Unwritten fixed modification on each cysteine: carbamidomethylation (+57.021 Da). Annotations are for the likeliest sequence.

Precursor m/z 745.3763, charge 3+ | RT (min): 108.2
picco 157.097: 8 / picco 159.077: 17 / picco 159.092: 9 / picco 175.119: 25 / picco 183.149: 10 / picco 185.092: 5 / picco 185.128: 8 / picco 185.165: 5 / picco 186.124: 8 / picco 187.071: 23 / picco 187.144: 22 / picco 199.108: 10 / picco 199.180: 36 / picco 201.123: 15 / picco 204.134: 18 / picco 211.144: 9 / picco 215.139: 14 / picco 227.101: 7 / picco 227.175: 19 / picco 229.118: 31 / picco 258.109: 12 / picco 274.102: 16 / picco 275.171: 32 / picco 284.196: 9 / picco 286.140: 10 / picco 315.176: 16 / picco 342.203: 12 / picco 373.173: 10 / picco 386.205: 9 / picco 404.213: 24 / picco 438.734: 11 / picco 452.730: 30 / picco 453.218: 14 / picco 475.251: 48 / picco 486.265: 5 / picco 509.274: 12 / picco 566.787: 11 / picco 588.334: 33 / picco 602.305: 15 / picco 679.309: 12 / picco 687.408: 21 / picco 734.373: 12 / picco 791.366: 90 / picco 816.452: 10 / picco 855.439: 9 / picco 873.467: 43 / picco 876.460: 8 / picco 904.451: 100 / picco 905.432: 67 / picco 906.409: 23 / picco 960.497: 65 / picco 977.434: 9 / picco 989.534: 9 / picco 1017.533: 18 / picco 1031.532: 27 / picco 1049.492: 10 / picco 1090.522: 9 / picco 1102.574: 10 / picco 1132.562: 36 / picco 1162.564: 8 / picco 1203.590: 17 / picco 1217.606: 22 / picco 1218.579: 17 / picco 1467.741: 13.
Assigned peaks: 204.134: y2, 275.171: y3, 404.213: y4, 475.251: y5, 588.334: y6, 687.408: y7, 816.452: y8, 873.467: y9, 960.497: y10, 1031.532: y11, 1102.574: y12, 1217.606: y13, 159.077: b2, 315.176: b3, 791.366: b7, 904.451: b8, 452.730: b8(2+), 1017.533: b9, 509.274: b9(2+), 1132.562: b10, 566.787: b10(2+), 1203.590: b11, 602.305: b11(2+), 186.124: y2-H2O, 386.205: y4-H2O, 876.460: a8, 989.534: a9, 185.128: IA internal, 187.071: DA internal, 199.108: PT internal, 199.180: LI-CO internal, 201.123: DL-CO internal, 227.175: LI internal, 229.118: DL internal, 258.109: DAA internal, 274.102: SGE internal, 284.196: VIA internal, 286.140: GEV internal, 342.203: DLI internal, 373.173: SGEV internal
Putative IDs:
  GTRPTYDLIDAASGEVIAEAGK [0.90]
Molecular formula: C96H156N26O35 | Theoretical neutral mass: 2233.1226 Da | Matched intensity: 74% | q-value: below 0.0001 | From protein: DNA-directed RNA polymerase subunit beta (rpoB, Q5LMQ5) | Location: 255-276 | Observed mass: 2233.107 Da

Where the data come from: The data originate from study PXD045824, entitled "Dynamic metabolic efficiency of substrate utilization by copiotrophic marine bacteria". The study covers Alteromonas macleodii and Ruegeria pomeroyi DSS-3. The sample: strain: DSS-3; material: cells; medium: acetate. Enzymatic digestion was performed using trypsin. These spectra were measured on Orbitrap Fusion.